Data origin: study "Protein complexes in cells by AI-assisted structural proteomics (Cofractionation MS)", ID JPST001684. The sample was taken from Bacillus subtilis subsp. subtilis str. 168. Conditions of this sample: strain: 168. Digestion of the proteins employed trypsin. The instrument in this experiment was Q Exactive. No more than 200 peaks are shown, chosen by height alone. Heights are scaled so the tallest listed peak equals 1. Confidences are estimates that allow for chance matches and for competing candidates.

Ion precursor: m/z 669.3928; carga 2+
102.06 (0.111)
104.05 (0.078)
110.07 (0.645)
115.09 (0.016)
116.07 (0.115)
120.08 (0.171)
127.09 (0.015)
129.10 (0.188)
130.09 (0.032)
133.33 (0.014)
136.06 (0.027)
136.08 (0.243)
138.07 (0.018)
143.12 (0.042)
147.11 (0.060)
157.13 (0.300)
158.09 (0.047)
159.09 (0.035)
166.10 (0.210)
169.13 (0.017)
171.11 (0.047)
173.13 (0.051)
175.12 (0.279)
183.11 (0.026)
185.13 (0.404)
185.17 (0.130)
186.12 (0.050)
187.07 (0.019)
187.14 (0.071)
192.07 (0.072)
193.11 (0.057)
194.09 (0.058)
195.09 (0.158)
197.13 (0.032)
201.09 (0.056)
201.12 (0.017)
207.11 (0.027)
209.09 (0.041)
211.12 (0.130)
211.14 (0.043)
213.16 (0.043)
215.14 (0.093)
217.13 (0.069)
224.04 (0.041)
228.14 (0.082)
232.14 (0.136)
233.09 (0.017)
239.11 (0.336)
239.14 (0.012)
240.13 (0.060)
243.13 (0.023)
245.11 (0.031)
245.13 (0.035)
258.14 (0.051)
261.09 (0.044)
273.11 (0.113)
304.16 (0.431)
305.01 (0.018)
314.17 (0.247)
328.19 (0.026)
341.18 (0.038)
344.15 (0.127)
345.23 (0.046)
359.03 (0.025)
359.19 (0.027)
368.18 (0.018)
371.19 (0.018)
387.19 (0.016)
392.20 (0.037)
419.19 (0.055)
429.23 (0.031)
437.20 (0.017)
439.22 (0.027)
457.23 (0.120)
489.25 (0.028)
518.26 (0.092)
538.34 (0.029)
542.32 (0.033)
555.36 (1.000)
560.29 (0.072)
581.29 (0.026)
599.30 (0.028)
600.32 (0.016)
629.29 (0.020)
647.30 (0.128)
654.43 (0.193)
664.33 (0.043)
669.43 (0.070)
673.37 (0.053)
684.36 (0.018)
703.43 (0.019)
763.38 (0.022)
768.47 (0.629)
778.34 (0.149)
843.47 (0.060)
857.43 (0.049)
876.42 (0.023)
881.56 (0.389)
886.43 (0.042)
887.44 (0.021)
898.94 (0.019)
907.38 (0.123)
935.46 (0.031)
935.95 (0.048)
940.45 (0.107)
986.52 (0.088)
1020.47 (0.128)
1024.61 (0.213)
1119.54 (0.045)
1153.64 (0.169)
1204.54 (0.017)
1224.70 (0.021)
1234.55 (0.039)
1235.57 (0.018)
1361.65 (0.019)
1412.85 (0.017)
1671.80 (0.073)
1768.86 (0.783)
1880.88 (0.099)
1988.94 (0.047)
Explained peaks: 555.36: y5; 768.47: y7; 185.13: b2; 881.56: y8; 157.13: a2; 175.12: y1; 314.17: b3; 1024.61: y9; 654.43: y6; 232.14: y2; 344.15: int AEE(me); 457.23: b4; 102.06: Imm-E; 158.09: y1-NH3; 345.23: y3; 429.23: a4; 538.34: y5-NH3; 439.22: b4-H2O; 1224.70: y11; 684.36: b6; 371.19: int E(me)LN
Candidates:
  LAEE(me)LNVPLLGR 90%
Mods: methylation on E4
Molecular formula: C60H104N16O18
Calculated monoisotopic mass: 1336.7715 Da
Error: -0.3 ppm
Bonds covered: 10 of 11
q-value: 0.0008
From protein: Iron-sulfur cluster carrier protein (salA, P50863)
Protein positions: 298-309
Species: Bacillus subtilis
Neutral mass: 1336.771 Da
Order taken from the database: P8-L9